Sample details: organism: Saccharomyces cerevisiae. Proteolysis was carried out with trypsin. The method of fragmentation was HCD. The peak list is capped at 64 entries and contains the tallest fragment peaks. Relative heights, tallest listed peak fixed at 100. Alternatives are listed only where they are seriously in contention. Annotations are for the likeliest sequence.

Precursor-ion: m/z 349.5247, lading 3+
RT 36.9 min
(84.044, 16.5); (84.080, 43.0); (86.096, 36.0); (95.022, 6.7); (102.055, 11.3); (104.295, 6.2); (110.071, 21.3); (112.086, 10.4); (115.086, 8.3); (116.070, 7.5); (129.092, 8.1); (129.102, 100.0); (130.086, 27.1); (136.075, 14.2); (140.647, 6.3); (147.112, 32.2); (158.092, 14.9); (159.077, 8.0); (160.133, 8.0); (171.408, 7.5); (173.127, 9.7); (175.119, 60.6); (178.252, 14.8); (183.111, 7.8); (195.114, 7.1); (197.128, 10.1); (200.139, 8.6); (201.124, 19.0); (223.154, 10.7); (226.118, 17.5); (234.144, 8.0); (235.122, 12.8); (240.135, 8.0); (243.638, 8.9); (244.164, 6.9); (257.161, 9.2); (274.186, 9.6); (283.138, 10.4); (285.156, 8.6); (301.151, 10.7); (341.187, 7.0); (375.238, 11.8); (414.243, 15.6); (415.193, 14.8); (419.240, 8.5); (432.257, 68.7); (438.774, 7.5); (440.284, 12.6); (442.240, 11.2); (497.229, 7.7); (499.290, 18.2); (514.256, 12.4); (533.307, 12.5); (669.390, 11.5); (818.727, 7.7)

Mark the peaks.
imm. K-NH3 at 84.080; imm. R-NH3 at 112.086; y1-NH3 at 158.092; y1 at 175.119; y2-NH3 at 257.161; y2 at 274.186; b3-H2O at 283.138; b3 at 301.151; y3 at 375.238; y4-H2O at 414.243; b4 at 415.193; y4 at 432.257; b5-NH3 at 497.229; b5 at 514.256; y5 at 533.307

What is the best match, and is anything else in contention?
GDKNVTGTVR (99%)

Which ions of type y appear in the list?
y1, y2, y3, y4 and y5.